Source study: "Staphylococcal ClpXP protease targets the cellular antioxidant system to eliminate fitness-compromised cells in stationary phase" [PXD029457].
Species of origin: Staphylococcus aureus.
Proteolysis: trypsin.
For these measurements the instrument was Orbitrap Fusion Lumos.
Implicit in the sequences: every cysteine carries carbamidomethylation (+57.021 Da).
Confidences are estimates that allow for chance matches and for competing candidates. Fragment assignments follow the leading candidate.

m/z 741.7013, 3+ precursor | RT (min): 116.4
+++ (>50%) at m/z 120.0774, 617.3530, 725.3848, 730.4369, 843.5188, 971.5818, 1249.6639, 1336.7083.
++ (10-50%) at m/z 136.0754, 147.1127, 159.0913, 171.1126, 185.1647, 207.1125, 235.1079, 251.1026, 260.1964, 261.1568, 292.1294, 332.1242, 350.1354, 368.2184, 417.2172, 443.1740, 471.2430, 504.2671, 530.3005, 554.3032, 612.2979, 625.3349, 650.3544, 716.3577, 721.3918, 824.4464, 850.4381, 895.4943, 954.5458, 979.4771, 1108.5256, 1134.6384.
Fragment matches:
ion	m/z
y1	147.1127
y2	260.1964
y5	650.3544
y6	721.3918
y7	850.4381
y8	979.4771
y9	1108.5256
b2	171.1126
b4	417.2172
b5	530.3005
b7	716.3577
immonium W	159.0913
Candidate peptides: {"AVVM(ox)IGEIGGTAEEEAAEW(kyn)IK": "probable"}
Modified residues: oxidation on M4 and oxidation to kynurenine on W19; Elemental formula: C96H155N23O35S; Error: +2.0 ppm; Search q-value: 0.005; Source protein: Succinate--CoA ligase [ADP-forming] subunit alpha (sucD, P66866); Protein positions: 203-223; Observed mass: 2222.082 Da